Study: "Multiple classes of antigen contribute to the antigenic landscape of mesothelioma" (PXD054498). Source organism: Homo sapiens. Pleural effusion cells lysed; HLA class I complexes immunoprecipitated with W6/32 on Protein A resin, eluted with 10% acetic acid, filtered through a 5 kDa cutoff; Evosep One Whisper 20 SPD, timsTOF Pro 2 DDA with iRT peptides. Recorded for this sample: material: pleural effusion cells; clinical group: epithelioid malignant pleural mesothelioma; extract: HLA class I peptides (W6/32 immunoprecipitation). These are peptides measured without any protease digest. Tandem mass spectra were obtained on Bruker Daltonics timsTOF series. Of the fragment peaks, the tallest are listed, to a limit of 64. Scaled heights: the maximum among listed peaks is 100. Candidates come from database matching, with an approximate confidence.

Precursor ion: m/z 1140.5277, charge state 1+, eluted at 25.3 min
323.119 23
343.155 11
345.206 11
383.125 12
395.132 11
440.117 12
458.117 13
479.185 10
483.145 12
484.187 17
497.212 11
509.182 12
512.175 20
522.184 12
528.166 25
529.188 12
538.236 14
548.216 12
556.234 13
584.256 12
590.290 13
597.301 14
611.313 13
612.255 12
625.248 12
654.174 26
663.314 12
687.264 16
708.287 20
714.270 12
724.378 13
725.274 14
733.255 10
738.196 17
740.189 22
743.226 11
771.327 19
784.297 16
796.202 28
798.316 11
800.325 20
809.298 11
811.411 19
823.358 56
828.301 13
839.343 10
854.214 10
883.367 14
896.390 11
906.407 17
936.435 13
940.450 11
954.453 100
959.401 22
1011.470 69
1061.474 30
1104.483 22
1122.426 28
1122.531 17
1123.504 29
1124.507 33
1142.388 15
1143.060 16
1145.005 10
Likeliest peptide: EEASIYSRW [90%]
Modifications: none | Formula: C51H73N13O17 | Calculated monoisotopic mass: 1139.5247 Da | Mass error: -3.8 ppm | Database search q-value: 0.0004 | Source protein: Phosphatidylserine lipase ABHD16A (ABHD16A, O95870) | Protein's organism: Homo sapiens | Neutral mass: 1139.520 Da
Peak labels: 611.313 y4+ | 724.378 y5+ | 811.411 y6+ | 936.435 b8+ | 1011.470 y8+ | 1122.531 precursor-H2O+ | 1123.504 precursor-NH3+ | 1124.507 precursor-NH3+ 13C